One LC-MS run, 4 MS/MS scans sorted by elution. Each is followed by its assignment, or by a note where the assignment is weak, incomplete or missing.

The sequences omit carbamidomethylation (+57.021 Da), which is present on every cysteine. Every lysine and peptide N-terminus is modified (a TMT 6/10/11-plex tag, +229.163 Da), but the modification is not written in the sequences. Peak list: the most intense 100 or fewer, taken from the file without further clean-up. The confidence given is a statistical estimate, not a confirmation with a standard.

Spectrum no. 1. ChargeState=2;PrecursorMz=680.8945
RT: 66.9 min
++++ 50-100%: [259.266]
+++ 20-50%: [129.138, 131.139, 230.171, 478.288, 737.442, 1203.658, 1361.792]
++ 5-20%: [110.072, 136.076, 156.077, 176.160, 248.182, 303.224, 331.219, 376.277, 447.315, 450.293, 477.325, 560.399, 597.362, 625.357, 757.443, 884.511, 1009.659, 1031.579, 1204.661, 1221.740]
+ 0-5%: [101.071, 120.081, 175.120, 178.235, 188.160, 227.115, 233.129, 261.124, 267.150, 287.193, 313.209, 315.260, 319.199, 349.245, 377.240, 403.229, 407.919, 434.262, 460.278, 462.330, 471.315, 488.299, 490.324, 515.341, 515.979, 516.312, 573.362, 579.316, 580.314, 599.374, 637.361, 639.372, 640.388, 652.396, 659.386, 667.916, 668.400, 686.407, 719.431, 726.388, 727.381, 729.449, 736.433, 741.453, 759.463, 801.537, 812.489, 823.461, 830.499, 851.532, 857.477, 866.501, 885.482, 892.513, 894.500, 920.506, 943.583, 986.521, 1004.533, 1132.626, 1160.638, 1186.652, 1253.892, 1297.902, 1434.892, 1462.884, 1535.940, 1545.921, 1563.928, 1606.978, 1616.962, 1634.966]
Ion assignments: -
Candidate peptides: none found

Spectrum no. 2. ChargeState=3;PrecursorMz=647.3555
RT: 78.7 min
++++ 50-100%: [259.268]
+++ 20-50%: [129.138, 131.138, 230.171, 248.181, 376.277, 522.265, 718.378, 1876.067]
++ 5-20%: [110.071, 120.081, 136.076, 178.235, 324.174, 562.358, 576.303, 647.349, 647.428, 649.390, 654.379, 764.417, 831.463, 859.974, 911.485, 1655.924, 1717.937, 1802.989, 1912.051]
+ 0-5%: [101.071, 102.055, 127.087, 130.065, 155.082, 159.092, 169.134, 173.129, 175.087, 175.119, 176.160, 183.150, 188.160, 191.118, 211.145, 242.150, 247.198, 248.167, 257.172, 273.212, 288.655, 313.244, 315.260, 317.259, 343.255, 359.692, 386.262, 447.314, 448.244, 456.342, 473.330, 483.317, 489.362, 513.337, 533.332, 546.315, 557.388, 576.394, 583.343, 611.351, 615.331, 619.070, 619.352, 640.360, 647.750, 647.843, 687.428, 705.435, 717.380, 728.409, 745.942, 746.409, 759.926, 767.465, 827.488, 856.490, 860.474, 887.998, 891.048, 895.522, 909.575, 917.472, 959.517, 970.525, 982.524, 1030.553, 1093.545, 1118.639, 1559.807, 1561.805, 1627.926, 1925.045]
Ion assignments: -
Candidate peptides: unassigned

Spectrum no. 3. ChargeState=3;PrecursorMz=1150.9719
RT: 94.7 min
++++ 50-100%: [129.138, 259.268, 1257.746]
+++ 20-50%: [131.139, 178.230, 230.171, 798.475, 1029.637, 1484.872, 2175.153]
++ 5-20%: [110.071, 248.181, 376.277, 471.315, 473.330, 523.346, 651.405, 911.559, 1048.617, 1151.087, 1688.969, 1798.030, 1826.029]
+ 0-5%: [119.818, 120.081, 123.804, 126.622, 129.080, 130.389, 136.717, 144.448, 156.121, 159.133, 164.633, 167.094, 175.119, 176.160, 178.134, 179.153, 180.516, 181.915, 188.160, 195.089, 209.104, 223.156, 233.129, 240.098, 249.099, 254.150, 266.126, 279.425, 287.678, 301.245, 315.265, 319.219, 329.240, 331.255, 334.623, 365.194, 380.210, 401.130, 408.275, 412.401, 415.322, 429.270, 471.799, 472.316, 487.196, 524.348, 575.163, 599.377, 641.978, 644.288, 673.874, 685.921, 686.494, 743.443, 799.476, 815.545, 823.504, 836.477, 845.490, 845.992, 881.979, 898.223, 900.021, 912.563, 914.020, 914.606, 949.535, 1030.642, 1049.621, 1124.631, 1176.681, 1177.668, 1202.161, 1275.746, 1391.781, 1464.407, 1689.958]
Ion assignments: -
Candidate peptides: no confident match

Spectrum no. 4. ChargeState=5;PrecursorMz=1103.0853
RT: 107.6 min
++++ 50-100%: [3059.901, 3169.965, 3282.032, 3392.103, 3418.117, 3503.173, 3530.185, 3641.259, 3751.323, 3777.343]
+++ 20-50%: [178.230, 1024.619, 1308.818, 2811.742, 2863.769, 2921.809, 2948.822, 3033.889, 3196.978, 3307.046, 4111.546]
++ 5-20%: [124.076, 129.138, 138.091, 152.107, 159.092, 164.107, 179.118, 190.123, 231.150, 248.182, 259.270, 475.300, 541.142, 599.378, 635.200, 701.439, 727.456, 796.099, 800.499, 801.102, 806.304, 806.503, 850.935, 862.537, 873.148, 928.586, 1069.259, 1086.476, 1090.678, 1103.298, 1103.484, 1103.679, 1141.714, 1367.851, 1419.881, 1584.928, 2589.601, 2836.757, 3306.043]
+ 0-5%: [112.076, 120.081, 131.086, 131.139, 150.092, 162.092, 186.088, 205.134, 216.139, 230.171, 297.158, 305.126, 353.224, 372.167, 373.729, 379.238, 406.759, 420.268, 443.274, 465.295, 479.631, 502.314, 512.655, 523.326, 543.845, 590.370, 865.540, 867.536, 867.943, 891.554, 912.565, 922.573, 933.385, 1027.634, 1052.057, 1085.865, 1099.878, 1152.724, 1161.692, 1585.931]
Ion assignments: -
Candidate peptides: not identified

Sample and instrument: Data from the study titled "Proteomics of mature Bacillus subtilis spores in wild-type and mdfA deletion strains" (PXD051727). Organism: Bacillus subtilis PY79. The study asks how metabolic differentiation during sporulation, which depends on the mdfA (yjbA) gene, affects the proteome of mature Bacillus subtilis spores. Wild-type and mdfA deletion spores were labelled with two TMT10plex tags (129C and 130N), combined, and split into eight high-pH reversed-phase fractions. The sample: strain: PY79; material: mature spores; extract: high pH reversed-phase peptide fraction; fraction: 7. The protease here was trypsin. Measured on Orbitrap Fusion.